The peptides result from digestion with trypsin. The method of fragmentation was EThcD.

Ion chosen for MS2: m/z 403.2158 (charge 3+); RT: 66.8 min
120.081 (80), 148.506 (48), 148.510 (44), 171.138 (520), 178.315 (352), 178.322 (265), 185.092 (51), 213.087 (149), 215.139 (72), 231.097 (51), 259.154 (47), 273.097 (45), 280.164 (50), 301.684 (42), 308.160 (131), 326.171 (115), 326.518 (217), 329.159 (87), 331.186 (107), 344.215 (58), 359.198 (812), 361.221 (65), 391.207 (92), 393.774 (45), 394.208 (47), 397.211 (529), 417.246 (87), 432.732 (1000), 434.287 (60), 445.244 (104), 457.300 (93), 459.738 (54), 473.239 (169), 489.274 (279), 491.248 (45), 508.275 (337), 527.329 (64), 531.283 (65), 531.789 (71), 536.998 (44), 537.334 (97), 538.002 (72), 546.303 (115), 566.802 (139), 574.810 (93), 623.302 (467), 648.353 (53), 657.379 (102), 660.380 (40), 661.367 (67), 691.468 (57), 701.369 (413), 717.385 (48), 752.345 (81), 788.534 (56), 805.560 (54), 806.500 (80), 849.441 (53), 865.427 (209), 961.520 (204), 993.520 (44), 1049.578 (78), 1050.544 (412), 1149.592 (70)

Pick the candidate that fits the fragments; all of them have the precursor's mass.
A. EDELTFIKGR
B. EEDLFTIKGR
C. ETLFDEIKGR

C
Totals of matched b, y, c and z ions: 8 for A, 8 for B and 18 for C.

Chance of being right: 99%
Peak labels:
m/z 432.732: y7++
m/z 359.198: y6++
m/z 397.211: prec-H2O+++
m/z 623.302: c5
m/z 701.369: z6
m/z 1050.544: c9
m/z 508.275: c4
m/z 489.274: y8++
m/z 326.518: y8+++
m/z 865.427: c7
m/z 961.520: z8
m/z 473.239: b4-H2O
m/z 213.087: b2-H2O
m/z 326.171: b3-H2O
m/z 457.300: z4
m/z 752.345: c6
m/z 120.081: imm(F)
m/z 215.139: int TL
m/z 531.789: z9++
m/z 531.283: y9-NH3++
m/z 344.215: z3
m/z 849.441: z7+H
m/z 231.097: b2
m/z 717.385: y6
m/z 491.248: b4
m/z 993.520: c8
m/z 301.684: y5++